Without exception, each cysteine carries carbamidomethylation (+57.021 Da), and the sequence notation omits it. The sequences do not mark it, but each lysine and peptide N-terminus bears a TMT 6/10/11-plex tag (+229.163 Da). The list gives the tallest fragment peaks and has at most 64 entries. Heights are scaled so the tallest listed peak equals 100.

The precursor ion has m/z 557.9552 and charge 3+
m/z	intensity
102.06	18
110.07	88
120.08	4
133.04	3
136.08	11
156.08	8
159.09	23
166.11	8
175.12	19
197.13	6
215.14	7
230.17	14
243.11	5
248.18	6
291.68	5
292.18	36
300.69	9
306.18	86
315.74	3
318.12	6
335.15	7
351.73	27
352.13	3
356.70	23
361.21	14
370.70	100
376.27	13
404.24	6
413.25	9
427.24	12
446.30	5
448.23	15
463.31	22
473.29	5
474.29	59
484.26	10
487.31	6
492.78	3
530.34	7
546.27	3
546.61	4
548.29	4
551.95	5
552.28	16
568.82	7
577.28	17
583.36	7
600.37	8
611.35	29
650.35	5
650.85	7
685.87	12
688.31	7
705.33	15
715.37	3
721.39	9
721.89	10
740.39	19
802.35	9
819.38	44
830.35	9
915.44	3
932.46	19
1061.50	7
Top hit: MLHEINQELCR
Assignment confidence: almost certain, 99%
Elemental formula: C67[13C]4H119N20[15N]O21S2
Explained intensity: 67%
Peak annotations:
102.06	18	imm E
110.07	88	imm H
120.08	4	?
133.04	3	imm C(cam)
136.08	11	?
156.08	8	?
159.09	23	?
166.11	8	?
175.12	19	y1
197.13	6	?
215.14	7	?
230.17	14	whole tag
243.11	5	internal-NQ
248.18	6	?
291.68	5	?
292.18	36	?
300.69	9	?
306.18	86	b3 2+
315.74	3	?
318.12	6	y2-NH3
335.15	7	y2
351.73	27	?
352.13	3	?
356.70	23	?
361.21	14	b1
370.70	100	b4 2+
376.27	13	?
404.24	6	?
413.25	9	?
427.24	12	b5 2+
446.30	5	a2
448.23	15	y3
463.31	22	?
473.29	5	?
474.29	59	b2
484.26	10	b6 2+
487.31	6	?
492.78	3	?
530.34	7	?
546.27	3	?
546.61	4	?
548.29	4	b7 2+
551.95	5	precursor-H2O 3+
552.28	16	precursor-NH3 3+
568.82	7	?
577.28	17	y4
583.36	7	a3
600.37	8	?
611.35	29	b3
650.35	5	?
650.85	7	?
685.87	12	?
688.31	7	y5-NH3
705.33	15	y5
715.37	3	?
721.39	9	?
721.89	10	?
740.39	19	b4
802.35	9	y6-NH3
819.38	44	y6
830.35	9	?
915.44	3	y7-NH3
932.46	19	y7
1061.50	7	y8

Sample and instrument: The sample is from Oceanidesulfovibrio marinus. Experimental condition: run type: fraction series; strain: CS1; material: cells. Digested with trypsin. The instrument was Q Exactive Plus, and the fragmentation method was HCD.